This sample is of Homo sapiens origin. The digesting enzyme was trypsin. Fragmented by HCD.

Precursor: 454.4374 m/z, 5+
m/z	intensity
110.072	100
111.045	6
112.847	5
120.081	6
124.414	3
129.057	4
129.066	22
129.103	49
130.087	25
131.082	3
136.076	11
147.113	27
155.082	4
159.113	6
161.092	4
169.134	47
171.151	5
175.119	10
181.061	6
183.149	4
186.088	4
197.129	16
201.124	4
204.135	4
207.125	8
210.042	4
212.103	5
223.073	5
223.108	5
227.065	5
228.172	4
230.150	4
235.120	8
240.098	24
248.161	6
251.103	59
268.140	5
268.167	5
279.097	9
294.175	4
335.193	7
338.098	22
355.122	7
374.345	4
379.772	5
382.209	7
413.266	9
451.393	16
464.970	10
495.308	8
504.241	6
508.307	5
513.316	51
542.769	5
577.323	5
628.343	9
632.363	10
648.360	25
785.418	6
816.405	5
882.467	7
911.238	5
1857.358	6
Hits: {"EQDQRPLHPVANPHAEISTK as its M+1 isotope": "probable, 90%"}
Elemental formula: C97H155N31O32
Theoretical neutral mass: 2266.1454 Da
Cleavages seen: 7 of 19
From protein: Cell growth-regulating nucleolar protein (LYAR, Q9NX58)
Stretches of unproven order: E1-N12, E16-I17
Marked peaks:
147.113 → y1
248.161 → y2
335.193 → y3
577.323 → y5
648.360 → y6
785.418 → y7
882.467 → y8
129.103 → y1-H2O
130.087 → y1-NH3
230.150 → y2-H2O
240.098 → b2-H2O
355.122 → b3-H2O
542.769 → b9-NH3 2+
268.167 → int(PVA)
382.209 → int(PVAN)
495.308 → int(QRPL)
110.072 → imm. H